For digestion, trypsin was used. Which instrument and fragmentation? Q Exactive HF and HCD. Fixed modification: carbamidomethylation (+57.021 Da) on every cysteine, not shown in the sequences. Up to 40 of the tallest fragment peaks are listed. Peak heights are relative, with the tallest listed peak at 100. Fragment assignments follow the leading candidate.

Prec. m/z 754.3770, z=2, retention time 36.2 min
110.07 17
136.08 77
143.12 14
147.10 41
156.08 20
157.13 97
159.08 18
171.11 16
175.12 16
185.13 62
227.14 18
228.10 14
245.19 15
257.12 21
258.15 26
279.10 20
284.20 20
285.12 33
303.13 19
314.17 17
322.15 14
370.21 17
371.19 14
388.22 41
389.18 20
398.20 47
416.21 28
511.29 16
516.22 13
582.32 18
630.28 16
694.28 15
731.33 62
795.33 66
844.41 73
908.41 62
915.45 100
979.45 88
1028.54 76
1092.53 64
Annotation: 175.12 [y1 +R]; 322.15 [y2 +M(ox)]; 694.28 [y5 +NEE]; 795.33 [y6 +T]; 908.41 [y7 +L]; 979.45 [y8 +A]; 1092.53 [y9 +L]; 159.08 [b2 +GT]; 303.13 [b4 +SG]; 416.21 [b5 +L]; 630.28 [y5-64]; 731.33 [y6-64]; 844.41 [y7-64]; 915.45 [y8-64]; 1028.54 [y9-64]; 228.10 [b3-18]; 285.12 [b4-18]; 398.20 [b5-18]; 511.29 [b6-18]; 582.32 [b7-18]; 388.22 [a5]; 258.15 [SGL internal]; 284.20 [GLL internal]
Candidate: GTSGLLALTNEEM(ox)R
Probability: 99%
Chemical formula: C61H106N18O24S
Intensity explained: 65%
Backbone bonds with an ion: 9 of 13
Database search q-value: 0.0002
Measured neutral mass: 1506.739 Da
Residues the ladder does not order: G1-T2, S3-G4, N10-E12